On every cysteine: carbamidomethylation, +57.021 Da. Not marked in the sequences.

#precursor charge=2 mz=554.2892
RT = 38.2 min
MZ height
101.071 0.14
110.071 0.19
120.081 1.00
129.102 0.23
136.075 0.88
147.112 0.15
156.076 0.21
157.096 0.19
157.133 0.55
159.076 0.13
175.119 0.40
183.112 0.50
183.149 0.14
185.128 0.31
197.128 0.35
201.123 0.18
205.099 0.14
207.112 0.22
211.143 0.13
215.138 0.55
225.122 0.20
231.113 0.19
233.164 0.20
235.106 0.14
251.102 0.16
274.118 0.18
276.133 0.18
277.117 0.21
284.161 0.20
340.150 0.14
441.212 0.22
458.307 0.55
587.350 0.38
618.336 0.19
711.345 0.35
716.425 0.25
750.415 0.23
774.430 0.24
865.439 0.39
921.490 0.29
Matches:
* ELDYEGLIR: near certain, 99%
Mods: none | Formula: C49H78N12O17 | Precursor mass error: +2.8 ppm | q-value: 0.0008 | Precursor neutral mass: 1106.564 Da | Order not fixed by the main ion series: E1-L2, G6-I8
Assignments: 136.08 is Y immonium; 175.12 is y_1; 215.14 is a_2; 225.12 is b_2-H2O; 340.15 is b_3-H2O; 458.31 is y_4; 587.35 is y_5; 750.42 is y_6; 865.44 is y_7

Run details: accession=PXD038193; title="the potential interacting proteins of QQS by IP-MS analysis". The sample material stems from Arabidopsis thaliana. Sample conditions: material: anthers; time: flower stage 12-15; genotype: QQS overexpression (35S:QQS-Flag); extract: anti-FLAG immunoprecipitation. Digested with trypsin. Instrument used: LTQ. Fragmentation used: HCD.